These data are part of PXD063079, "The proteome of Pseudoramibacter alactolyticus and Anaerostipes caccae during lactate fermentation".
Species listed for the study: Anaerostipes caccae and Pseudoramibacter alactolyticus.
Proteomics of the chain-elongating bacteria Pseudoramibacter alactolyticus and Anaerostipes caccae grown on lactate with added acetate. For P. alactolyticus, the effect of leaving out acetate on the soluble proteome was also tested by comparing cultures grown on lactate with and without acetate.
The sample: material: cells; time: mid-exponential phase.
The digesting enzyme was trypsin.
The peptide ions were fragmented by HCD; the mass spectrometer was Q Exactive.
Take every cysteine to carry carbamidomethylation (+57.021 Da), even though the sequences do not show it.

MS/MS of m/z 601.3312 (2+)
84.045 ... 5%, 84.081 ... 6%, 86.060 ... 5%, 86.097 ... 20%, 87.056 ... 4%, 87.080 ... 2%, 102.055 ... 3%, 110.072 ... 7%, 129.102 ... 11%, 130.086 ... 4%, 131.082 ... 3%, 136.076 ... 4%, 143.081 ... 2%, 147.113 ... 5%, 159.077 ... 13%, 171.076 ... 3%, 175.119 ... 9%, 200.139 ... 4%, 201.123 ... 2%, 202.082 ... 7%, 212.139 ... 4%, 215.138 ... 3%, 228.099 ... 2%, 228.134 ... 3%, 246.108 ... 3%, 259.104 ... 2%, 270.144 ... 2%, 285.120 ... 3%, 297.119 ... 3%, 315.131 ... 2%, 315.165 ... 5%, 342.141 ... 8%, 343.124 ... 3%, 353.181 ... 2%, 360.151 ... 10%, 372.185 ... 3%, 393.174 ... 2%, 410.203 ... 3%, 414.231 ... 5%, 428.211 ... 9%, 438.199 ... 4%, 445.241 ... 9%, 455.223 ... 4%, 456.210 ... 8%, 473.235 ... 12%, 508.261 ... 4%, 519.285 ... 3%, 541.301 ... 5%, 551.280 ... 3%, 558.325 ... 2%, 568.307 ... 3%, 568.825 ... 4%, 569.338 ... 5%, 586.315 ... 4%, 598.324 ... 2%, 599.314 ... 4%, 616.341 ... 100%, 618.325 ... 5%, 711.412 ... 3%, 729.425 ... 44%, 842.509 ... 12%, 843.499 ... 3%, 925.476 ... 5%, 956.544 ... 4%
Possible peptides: {"TGSNILPATTAR": 0.99}
Modifications: none
Molecular formula: C50H88N16O18
Intensity explained: 70%
From protein: 4-hydroxy-tetrahydrodipicolinate synthase (dapA, E6MK28)
Protein positions: 142-153
Protein's organism: Pseudoramibacter alactolyticus
Observed mass: 1200.648 Da
What each peak is:
86.097,imm(L/I)
87.056,imm(N)
131.082,a2+
159.077,b2+
175.119,y1+
200.139,int. NI-CO
202.082,int. SN
228.099,b3-H2O+
228.134,int. NI
246.108,b3+
259.104,int. GSN
270.144,int. PAT
315.165,int. SNI
342.141,b4-H2O+
343.124,b4-NH3+
360.151,b4+
372.185,int. GSNI
445.241,a5+
455.223,b5-H2O+
456.210,b5-NH3+
473.235,b5+
519.285,y5+
558.325,a6+
568.307,b6-H2O+
586.315,b6+
599.314,y6-NH3+
616.341,y6+
711.412,y7-H2O+
729.425,y7+
842.509,y8+
956.544,y9+